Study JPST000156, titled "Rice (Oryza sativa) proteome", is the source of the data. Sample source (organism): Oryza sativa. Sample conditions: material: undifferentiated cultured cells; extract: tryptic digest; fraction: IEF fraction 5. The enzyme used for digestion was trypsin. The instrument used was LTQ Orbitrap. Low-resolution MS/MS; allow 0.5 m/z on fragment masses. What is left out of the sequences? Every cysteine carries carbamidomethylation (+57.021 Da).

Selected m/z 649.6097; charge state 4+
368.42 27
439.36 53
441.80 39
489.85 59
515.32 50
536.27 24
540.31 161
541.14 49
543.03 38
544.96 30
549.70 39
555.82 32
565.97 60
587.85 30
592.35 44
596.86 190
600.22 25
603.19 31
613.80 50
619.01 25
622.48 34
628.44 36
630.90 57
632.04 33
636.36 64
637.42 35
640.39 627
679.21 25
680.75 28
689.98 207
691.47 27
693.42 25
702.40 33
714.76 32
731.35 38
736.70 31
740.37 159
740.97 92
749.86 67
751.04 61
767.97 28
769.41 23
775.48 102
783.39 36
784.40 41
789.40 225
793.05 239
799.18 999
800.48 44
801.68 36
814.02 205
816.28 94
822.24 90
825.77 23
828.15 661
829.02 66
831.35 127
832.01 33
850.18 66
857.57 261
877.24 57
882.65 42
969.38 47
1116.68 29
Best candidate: ISADKPGNVSFTVSLTTPLNHQIR (prob. 0.99)
PTMs: none; Molecular formula: C114H187N33O36; Theoretical neutral mass: 2594.3816 Da; Share of listed intensity explained: 61%; Bond coverage: 12 of 23; Measured neutral mass: 2594.410 Da; Residues whose order the peaks leave open: D4-K5, P6-N8, T16-R24
Fragment matches:
515.32  b5
540.31  y9^2
596.86  y10^2
640.39  y11^2
689.98  y12^2
702.40  b14^2
740.37  y13^2
775.48  y21^3
783.39  b8
799.18  y22^3
814.02  y14^2
822.24  y23-H2O^3
828.15  y23^3
857.57  y15^2
969.38  b10
1116.68  b11